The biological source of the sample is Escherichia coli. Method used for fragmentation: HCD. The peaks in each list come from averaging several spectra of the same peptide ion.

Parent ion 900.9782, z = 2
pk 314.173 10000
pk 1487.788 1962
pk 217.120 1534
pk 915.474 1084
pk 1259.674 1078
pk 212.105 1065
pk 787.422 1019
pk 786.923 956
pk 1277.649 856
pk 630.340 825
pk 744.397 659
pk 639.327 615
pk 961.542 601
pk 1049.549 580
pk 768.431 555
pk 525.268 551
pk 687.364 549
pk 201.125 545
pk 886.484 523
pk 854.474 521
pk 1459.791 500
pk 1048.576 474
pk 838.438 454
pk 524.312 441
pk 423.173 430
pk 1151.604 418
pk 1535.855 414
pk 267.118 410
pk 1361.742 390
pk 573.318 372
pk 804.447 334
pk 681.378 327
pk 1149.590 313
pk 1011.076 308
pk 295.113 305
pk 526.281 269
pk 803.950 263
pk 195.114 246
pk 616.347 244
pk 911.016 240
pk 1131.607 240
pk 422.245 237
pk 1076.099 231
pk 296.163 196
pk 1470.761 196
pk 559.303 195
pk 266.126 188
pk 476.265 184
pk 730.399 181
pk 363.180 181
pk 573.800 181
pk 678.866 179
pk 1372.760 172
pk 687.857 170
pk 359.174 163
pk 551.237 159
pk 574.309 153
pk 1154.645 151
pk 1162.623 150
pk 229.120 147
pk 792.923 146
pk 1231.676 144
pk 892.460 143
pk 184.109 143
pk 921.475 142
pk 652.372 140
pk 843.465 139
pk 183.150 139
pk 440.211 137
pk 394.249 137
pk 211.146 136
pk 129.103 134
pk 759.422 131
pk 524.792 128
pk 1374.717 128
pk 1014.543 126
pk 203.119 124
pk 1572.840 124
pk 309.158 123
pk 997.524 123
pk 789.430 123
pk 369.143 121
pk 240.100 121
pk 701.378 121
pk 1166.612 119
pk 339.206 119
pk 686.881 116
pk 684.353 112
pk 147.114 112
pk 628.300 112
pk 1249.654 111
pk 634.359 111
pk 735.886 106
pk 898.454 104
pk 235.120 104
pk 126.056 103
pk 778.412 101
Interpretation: AELLPQRQEELFEAK
Assignment confidence: fairly confident
Molecular formula: C80H129N21O26 | Calculated mass: 1799.9418 Da | Share of listed intensity explained: 43% | Bonds covered: 5 of 14 | Stretches of unproven order: A1-L3, R7-A14
Annotation: [(147.114, "y1"), (1149.590, "y9"), (1277.649, "y10"), (639.327, "y10(2+)"), (1374.717, "y11"), (687.857, "y11(2+)"), (1487.788, "y12"), (744.397, "y12(2+)"), (314.173, "b3"), (524.312, "b5"), (652.372, "b6"), (129.103, "y1-18"), (201.125, "y2-17"), (1131.607, "y9-18"), (678.866, "y11-18(2+)"), (1470.761, "y12-17"), (735.886, "y12-17(2+)"), (296.163, "b3-18"), (634.359, "b6-18"), (892.460, "parent-17(2+)"), (183.150, "LP-28 internal"), (211.146, "LP internal"), (339.206, "LPQ internal")]